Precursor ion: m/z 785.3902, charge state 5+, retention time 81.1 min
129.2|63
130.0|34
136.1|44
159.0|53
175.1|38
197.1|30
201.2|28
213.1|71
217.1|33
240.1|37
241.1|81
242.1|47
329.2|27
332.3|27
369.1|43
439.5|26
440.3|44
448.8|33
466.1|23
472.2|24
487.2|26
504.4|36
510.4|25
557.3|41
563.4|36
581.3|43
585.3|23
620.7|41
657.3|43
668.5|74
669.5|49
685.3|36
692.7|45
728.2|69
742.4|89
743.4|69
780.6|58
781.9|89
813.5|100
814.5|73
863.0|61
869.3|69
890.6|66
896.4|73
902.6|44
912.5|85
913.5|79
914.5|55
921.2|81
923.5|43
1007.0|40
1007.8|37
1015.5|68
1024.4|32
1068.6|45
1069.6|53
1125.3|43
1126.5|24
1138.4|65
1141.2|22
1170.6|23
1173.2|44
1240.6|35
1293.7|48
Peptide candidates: {"[Formyl]-TNPQFAGHPFGTTVTAETLRNTFAPLTQWEDKYR": "very low"}
Neutral mass: 3921.915 Da
Fragment assignments: imm(Y) 136.1 | imm(W) 159.0 | y1 175.1 | y3 466.1 | y4 581.3 | b14(2+) 742.4 | y19(3+) 780.6 | p-18(5+) 781.9 | y6 896.4 | y7 1024.4 | y8 or b10 1125.3

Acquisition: Digestion: trypsin. Fragmentation was carried out by HCD, with Orbitrap Fusion as the instrument. Fragment masses are of low resolution, good to about 0.5 m/z.